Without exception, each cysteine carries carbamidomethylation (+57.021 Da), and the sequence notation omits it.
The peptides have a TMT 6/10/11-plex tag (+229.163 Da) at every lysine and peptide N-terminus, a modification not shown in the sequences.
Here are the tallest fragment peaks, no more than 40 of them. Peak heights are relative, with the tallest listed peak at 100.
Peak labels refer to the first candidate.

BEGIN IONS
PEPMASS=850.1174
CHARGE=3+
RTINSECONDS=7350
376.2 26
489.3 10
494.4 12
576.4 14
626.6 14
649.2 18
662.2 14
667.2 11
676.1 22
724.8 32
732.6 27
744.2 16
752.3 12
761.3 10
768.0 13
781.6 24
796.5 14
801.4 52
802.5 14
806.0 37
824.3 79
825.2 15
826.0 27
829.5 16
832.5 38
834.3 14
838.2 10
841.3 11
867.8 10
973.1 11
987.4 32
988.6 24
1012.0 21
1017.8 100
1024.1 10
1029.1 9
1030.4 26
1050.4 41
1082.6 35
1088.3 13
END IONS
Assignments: 376.2 is y(1), 489.3 is y(2), 494.4 is y(8)++, 576.4 is y(3), 626.6 is b(10)++ or b(11)-H3PO4++, 649.2 is y(11)++, 676.1 is b(12)-H3PO4++, 724.8 is b(12)++, 732.6 is y(12)++ or b(13)-H3PO4++, 761.3 is y(13)++ or b(14)-H3PO4++, 781.6 is b(13)++, 801.4 is y(6), 802.5 is y(6) M+1, 987.4 is y(8), 1030.4 is b(19)++
Interpretation: ALPTATEDGS[Phospho]PVLGEGPASLK (toss-up) / ALPT[Phospho]ATEDGSPVLGEGPASLK (long shot) / ALPTAT[Phospho]EDGSPVLGEGPASLK (long shot)
The doubt is over which residue is modified.
Protein match: Adhesion G protein-coupled receptor A2 (Adgra2, Q91ZV8); Organism: Mus musculus; Measured neutral mass: 2547.330 Da

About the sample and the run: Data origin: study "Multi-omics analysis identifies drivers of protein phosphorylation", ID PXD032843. Derived from Mus musculus. Recorded for this sample: strain: Collaborative Cross strains (mixed in multiplex); material: liver; treatment: fasted 6 hours; extract: Fe-NTA phosphopeptide enrichment; multiplexed samples: male and female mice of 58 Collaborative Cross strains plus pooled reference. The enzyme used for digestion was trypsin. Fragmentation type: CID. The fragment scans are low resolution (about ±0.5 m/z).